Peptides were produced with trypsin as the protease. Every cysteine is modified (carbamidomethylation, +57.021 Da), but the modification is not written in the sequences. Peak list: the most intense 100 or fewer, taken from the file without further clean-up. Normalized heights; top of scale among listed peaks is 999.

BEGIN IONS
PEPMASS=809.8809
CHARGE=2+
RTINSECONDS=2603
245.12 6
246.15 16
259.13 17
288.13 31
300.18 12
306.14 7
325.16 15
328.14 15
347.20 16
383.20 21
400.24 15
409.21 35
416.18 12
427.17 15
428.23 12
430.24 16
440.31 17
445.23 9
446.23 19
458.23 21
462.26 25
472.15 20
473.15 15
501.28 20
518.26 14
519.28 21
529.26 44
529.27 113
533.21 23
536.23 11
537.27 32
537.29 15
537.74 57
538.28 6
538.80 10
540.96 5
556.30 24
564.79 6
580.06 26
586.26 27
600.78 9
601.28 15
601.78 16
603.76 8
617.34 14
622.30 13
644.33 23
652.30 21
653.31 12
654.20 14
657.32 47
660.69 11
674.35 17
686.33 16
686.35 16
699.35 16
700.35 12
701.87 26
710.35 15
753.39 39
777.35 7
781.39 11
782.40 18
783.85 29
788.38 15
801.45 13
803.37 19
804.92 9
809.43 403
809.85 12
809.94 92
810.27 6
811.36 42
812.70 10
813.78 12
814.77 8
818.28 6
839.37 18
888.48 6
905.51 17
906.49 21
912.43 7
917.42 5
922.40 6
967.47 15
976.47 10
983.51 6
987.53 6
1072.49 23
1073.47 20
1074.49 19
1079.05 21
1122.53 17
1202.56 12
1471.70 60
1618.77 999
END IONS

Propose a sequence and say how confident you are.
FTGLGAPHWDQYAR
Reliability: 0.99

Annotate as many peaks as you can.
246.15 = y2 +AR; 409.21 = y3 +Y; 537.27 = y4 +Q; 652.30 = y5 +D; 1072.49 = y8 +PHW; 600.78 = y10^2 +GA; 657.32 = y11^2 +L; 1471.70 = y13 +TG; 306.14 = b3 +FTG; 644.33 = b7; 781.39 = b8 +H; 967.47 = b9 +W; 288.13 = b3-H2O; 458.23 = b5-H2O; 529.27 = b6-H2O; 1618.77 = precursor; 538.28 = y4 13C

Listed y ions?
y2, y3, y4, y5, y8, y10, y11 and y13.